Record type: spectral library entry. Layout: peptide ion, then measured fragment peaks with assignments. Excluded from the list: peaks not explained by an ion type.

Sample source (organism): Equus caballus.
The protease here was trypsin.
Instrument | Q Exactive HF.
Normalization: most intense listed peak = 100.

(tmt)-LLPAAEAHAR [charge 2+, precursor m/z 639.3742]
#1 110.072, 94 [immonium H]
#2 112.087, 5 [immonium R-NH3]
#3 158.093, 7 [y1-NH3]
#4 175.119, 49 [y1]
#5 181.108, 6 [int(AH-CO)]
#6 209.103, 14 [int(AH)]
#7 230.170, 100 [cleaved tag]
#8 246.156, 10 [y2]
#9 280.140, 3 [int(AHA)]
#10 315.259, 45 [a1]
#11 343.254, 99 [b1]
#12 366.188, 17 [y3-NH3]
#13 369.177, 7 [int(PAAE)]
#14 383.215, 8 [y3]
#15 409.182, 3 [int(AEAH)]
#16 411.715, 4 [y8^2]
#17 428.343, 13 [a2]
#18 437.225, 7 [y4-NH3]
#19 440.215, 7 [int(PAAEA)]
#20 454.252, 29 [y4]
#21 456.338, 54 [b2]
#22 516.805, 5 [b8^2]
#23 577.272, 7 [int(PAAEAH)]
#24 583.294, 3 [y5]
#25 624.428, 11 [b4]
#26 630.868, 10 [parent-NH3^2]
#27 637.306, 4 [y6-NH3]
#28 654.331, 5 [y6]
#29 695.466, 10 [b5]
#30 725.370, 7 [y7]
#31 805.395, 16 [y8-NH3]
#32 822.421, 99 [y8]
#33 824.507, 23 [b6]
#34 867.549, 3 [a7]
#35 895.544, 29 [b7]
#36 918.480, 4 [y9-NH3]
#37 935.506, 33 [y9]
Probability correct: 99%

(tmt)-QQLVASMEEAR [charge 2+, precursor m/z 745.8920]
#1 112.087, 5 [immonium R-NH3]
#2 158.092, 13 [y1-NH3]
#3 175.119, 50 [y1]
#4 229.130, 9 [y2-NH3]
#5 230.170, 100 [cleaved tag]
#6 246.156, 44 [y2]
#7 261.090, 4 [int(ME)]
#8 330.234, 17 [a1]
#9 358.228, 33 [b1]
#10 375.198, 10 [y3]
#11 458.292, 5 [a2]
#12 486.287, 30 [b2]
#13 571.377, 8 [a3]
#14 599.371, 19 [b3]
#15 698.439, 26 [b4]
#16 722.312, 5 [y6]
#17 737.384, 7 [parent-NH3^2]
#18 769.476, 18 [b5]
#19 793.351, 8 [y7]
#20 838.497, 6 [b6-H2O]
#21 856.509, 15 [b6]
#22 892.420, 12 [y8]
#23 987.550, 4 [b7]
#24 1005.503, 13 [y9]
#25 1116.595, 6 [b8]
#26 1133.560, 16 [y10]
#27 1245.636, 6 [b9]
Probability correct: 99%

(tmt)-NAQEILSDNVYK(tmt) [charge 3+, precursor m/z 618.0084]
#1 136.076, 11 [immonium Y]
#2 201.123, 6 [int(LS)]
#3 203.066, 5 [int(SD)]
#4 230.077, 7 [int(DN)]
#5 230.170, 66 [cleaved tag]
#6 317.109, 9 [int(SDN)]
#7 344.213, 9 [b1]
#8 376.276, 69 [y1]
#9 415.250, 15 [b2]
#10 539.339, 99 [y2]
#11 543.309, 27 [b3]
#12 638.407, 9 [y3]
#13 644.355, 15 [a4]
#14 672.351, 100 [b4]
#15 752.450, 5 [y4]
#16 757.443, 8 [a5]
#17 785.435, 56 [b5]
#18 850.451, 4 [y5-NH3]
#19 867.477, 5 [y5]
#20 898.519, 11 [b6]
#21 937.482, 6 [y6-NH3]
#22 954.507, 7 [y6]
#23 1100.579, 5 [b8]
#24 1214.619, 5 [b9]
Probability correct: 99%

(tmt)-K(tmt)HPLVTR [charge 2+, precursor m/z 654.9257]
#1 110.072, 10 [immonium H]
#2 112.087, 11 [immonium R-NH3]
#3 157.109, 6 [y1-H2O]
#4 158.092, 11 [y1-NH3]
#5 175.119, 100 [y1]
#6 230.170, 65 [cleaved tag]
#7 259.140, 6 [y2-NH3]
#8 276.166, 11 [y2]
#9 310.212, 8 [int(PLV)]
#10 375.235, 7 [y3]
#11 467.814, 26 [b4^2]
#12 517.350, 26 [b5^2]
#13 558.874, 6 [b6-H2O^2]
#14 559.434, 14 [a1]
#15 567.359, 9 [y5-H2O]
#16 567.873, 11 [b6^2]
#17 585.373, 32 [y5]
#18 587.429, 49 [b1]
#19 645.924, 8 [parent-H2O^2]
#20 646.417, 53 [parent-NH3^2]
#21 696.491, 15 [a2]
#22 722.431, 33 [y6]
#23 724.488, 34 [b2]
#24 934.623, 6 [b4]
#25 1033.693, 15 [b5]
Probability correct: 99%

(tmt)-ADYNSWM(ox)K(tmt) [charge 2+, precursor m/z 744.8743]
#1 230.170, 75 [cleaved tag]
#2 273.212, 11 [a1]
#3 301.207, 8 [b1]
#4 376.275, 26 [y1]
#5 416.234, 25 [b2]
#6 459.313, 10 [y2-CH4SO]
#7 551.301, 5 [a3]
#8 579.296, 5 [b3]
#9 645.392, 6 [y3-CH4SO]
#10 665.345, 3 [a4]
#11 693.339, 8 [b4]
#12 712.882, 100 [parent-CH4SO^2]
#13 732.427, 4 [y4-CH4SO]
#14 752.377, 5 [a5]
#15 780.371, 11 [b5]
#16 846.467, 5 [y5-CH4SO]
#17 938.456, 20 [a6]
#18 966.450, 5 [b6]
#19 1009.530, 7 [y6-CH4SO]
#20 1049.489, 4 [b7-CH4SO]
#21 1124.557, 5 [y7-CH4SO]
Probability correct: 99%